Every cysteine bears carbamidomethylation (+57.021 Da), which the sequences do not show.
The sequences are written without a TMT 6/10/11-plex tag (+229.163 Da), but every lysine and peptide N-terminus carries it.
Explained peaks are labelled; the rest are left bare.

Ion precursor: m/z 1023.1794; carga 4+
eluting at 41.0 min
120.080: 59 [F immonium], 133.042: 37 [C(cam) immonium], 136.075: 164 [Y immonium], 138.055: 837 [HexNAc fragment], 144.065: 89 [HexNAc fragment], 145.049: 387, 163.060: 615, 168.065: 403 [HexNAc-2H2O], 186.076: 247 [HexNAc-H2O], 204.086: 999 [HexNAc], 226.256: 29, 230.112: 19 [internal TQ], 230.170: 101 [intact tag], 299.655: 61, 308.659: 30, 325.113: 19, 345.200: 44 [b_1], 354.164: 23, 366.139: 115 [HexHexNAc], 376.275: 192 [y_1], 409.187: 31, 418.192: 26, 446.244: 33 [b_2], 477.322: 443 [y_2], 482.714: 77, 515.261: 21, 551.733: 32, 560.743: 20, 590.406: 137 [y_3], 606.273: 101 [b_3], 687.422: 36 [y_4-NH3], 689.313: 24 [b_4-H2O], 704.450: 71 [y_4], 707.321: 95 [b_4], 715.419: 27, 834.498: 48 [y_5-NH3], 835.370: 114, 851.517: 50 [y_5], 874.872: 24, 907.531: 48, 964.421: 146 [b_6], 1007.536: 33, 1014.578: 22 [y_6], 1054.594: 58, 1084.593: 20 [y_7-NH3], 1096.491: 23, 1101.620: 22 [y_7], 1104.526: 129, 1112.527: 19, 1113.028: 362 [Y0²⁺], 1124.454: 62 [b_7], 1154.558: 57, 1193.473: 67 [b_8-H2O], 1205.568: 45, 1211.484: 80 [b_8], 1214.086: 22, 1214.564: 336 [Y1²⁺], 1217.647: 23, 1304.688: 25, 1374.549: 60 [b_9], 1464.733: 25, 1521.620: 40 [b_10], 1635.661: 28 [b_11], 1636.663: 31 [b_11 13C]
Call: DTCTQECSYFN[+1864.6342]ITK (probable, 90%)
Modifications: an N-glycan of composition HexNAc2Hex9 on N11
Calculated mass: 4088.6888 Da
Precursor mass error: -0.1 ppm
Explained intensity: 73%
Cleavages seen: 12 of 13
Protein: Integrin beta-1 (ITGB1, P05556)
Residues: 659-672
Protein's organism: Homo sapiens
Observed mass: 4088.688 Da
Residues the ladder does not order: Q5-E6

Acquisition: This sample is of Homo sapiens origin. Experimental condition: strain: SaOS-2; material: osteosarcoma cells; tmt mix: MST4 overexpression and empty vector control, three replicates each. enzyme=trypsin. Tandem mass spectra were obtained on Orbitrap Fusion by means of HCD fragmentation.